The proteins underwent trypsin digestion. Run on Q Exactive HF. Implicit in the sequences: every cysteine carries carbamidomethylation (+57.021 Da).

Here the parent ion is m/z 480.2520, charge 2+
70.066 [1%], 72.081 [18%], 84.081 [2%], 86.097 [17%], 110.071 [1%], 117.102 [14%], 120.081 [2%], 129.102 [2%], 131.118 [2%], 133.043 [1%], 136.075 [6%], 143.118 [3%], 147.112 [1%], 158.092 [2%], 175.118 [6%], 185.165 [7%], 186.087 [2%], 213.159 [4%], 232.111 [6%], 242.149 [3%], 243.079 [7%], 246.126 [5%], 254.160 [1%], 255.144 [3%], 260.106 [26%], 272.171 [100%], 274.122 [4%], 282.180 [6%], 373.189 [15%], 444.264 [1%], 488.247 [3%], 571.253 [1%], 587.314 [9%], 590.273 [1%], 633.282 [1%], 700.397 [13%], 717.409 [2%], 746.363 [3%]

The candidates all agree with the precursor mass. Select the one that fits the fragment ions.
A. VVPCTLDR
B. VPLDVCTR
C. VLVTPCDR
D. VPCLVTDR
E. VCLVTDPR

(E)
Tally of matched b and y ions: 1 for A, 1 for B, 3 for C, 1 for D and 7 for E.

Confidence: 99%
Explained peaks:
imm(P)	70.066
imm(V)	72.081
imm(L/I)	86.097
imm(C(cam))	133.043
y_1-NH3	158.092
y_1	175.118
internal LV-CO	185.165
internal LV	213.159
a_2	232.111
internal CL-CO	246.126
y_2-H2O	254.160
y_2-NH3	255.144
b_2	260.106
y_2	272.171
internal CL	274.122
b_3	373.189
y_4	488.247
y_5	587.314
y_6	700.397